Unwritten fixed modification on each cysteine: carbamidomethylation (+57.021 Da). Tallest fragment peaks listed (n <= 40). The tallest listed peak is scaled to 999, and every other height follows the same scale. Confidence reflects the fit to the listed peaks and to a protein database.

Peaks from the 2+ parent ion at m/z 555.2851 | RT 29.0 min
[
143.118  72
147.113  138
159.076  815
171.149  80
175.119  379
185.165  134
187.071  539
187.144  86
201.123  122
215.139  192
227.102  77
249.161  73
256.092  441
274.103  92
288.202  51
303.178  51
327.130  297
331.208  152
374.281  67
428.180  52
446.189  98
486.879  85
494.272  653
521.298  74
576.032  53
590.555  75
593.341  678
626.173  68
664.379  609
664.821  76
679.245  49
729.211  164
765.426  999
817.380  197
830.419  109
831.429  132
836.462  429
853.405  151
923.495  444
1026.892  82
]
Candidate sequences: {"DASATAVYGVR": 0.99}
Mods: none | Theoretical neutral mass: 1108.5513 Da | Error: +3.9 ppm | Share of listed intensity explained: 73% | Bond coverage: 8 of 10 | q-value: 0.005 | Precursor neutral mass: 1108.556 Da
Fragment ions: a2 = 159.076; y1 = 175.119; b2 = 187.071; b3-H2O = 256.092; b3 = 274.103; b4-H2O = 327.130; y3 = 331.208; b5-H2O = 428.180; b5 = 446.189; y4 = 494.272; y5 = 593.341; y6 = 664.379; y7 = 765.426; y8 = 836.462; y9 = 923.495

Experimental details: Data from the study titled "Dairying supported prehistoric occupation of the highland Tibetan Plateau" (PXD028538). The sample: extract: SP3 protein extraction, tryptic peptides. Protease: trypsin. The instrument used was Q Exactive.